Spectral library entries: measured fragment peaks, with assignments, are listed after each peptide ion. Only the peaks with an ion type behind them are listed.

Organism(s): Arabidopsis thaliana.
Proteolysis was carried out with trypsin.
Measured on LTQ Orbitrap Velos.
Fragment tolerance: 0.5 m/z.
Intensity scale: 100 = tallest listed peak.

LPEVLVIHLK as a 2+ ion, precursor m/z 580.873
```
(260.2,8.8) (y2)
(340.3,9.8) (b3)
(411.3,15.4) (a4 or y7++)
(439.4,19.1) (b4)
(451.3,26.0) (b8++)
(524.3,100.0) (y9++)
(609.4,39.0) (y5)
(722.5,39.1) (y6)
(821.6,22.7) (y7)
(822.6,14.9) (y7 isotope)
(950.7,29.8) (y8)
(1047.6,10.4) (y9)
```
Match confidence: 99%

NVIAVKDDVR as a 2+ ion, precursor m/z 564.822
```
(175.1,6.1) (y1)
(186.1,6.4) (a2)
(214.1,9.4) (b2)
(274.1,80.9) (y2)
(327.2,10.8) (b3)
(366.2,6.5) (y6++)
(389.2,6.3) (y3)
(398.3,5.3) (b4)
(458.2,31.1) (y8++)
(632.3,19.2) (y5)
(633.2,7.4) (y5 isotope)
(731.4,18.6) (y6)
(732.3,8.1) (y6 isotope)
(740.5,5.9) (b7)
(802.4,27.3) (y7)
(803.4,13.6) (y7 isotope)
(855.5,100.0) (b8)
(856.4,37.4) (b8 isotope)
(915.6,20.0) (y8)
(916.6,5.6) (y8 isotope)
```
Match confidence: 99%